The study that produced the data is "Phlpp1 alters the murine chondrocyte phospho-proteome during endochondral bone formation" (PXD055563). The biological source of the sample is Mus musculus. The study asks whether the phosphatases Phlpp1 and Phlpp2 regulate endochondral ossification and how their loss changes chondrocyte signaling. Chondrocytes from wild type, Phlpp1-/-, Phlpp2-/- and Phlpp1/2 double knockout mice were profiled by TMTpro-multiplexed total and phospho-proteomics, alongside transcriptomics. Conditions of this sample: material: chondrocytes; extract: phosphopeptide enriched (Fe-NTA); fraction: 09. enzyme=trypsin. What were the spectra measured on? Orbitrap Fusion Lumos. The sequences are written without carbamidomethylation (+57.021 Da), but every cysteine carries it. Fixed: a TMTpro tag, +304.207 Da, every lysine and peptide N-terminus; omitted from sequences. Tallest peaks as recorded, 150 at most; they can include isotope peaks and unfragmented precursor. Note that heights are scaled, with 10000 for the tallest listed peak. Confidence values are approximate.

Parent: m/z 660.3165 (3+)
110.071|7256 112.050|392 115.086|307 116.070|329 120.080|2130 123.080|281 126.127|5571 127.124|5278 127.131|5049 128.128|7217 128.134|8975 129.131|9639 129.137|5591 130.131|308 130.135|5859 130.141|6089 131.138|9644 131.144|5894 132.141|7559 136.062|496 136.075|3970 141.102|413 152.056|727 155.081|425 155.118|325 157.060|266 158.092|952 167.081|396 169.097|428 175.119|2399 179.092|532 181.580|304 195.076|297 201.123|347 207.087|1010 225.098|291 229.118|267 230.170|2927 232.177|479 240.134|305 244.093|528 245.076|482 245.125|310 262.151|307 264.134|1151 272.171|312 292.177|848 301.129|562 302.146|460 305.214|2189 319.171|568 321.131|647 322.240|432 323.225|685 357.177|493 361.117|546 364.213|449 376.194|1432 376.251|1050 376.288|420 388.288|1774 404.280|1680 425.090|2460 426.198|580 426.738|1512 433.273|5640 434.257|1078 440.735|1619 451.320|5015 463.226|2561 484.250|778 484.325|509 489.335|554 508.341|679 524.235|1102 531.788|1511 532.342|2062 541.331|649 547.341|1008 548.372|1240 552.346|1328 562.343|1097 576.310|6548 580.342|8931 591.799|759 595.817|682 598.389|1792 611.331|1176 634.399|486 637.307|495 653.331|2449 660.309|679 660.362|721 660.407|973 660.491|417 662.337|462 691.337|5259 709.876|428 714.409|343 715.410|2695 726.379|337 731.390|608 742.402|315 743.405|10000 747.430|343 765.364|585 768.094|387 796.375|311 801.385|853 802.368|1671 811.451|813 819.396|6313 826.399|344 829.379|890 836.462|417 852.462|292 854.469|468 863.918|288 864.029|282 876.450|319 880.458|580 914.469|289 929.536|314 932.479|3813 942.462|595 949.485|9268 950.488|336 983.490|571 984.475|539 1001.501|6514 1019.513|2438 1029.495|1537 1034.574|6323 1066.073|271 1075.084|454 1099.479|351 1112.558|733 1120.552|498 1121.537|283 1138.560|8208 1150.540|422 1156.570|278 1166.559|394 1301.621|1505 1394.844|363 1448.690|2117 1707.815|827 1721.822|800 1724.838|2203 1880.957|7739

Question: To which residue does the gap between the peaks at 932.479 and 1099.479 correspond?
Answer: The difference is 167.000, which corresponds to serine (S) with phosphorylation, residue mass 166.998.

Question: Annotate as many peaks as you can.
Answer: 743.405 b3, 131.138 tag reporter, 129.131 tag reporter, 949.485 b5-H3PO4, 128.134 tag reporter, 580.342 b2, 1138.560 y11-H3PO4, 132.141 tag reporter, 110.071 imm(H), 128.128 tag reporter, 576.310 y6, 1001.501 y10-H3PO4, 819.396 y8, 130.141 tag reporter, 131.144 tag reporter, 130.135 tag reporter, 433.273 b1, 129.137 tag reporter, 126.127 tag reporter, 127.124 tag reporter, 691.337 y7, 127.131 tag reporter, 136.075 imm(Y), 932.479 y9, 715.410 a3, 463.226 y5, 653.331 b8-H3PO4 2+, 175.119 y1, 305.214 whole tag, 120.080 imm(F), 1448.690 y13-H3PO4, 440.735 b4 2+, 531.788 b6-H3PO4 2+, 1301.621 y12-H3PO4, 376.194 y4, 552.346 a2, 524.235 b5 2+, 158.092 y1-NH3, 801.385 y8-H2O, 595.817 b7-H3PO4 2+, 880.458 b4, 319.171 y3, 301.129 int. YH, 244.093 int. QD, 357.177 int. IQD, 302.146 y3-NH3, 709.876 b9-H3PO4 2+, 1099.479 y10, 201.123 int. LS, 726.379 b3-NH3, 950.488 b5-H3PO4 iso1, 245.125 y2-NH3, 130.131 tag reporter, 262.151 y2, 914.469 y9-H2O, 229.118 int. DL

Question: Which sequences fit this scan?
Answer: QFYHS(ph)IQDLSGGSR - near certain

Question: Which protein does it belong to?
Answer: Serine/threonine-protein kinase A-Raf (Araf, P04627), residues 153 to 166.

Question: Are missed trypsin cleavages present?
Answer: Count: 0.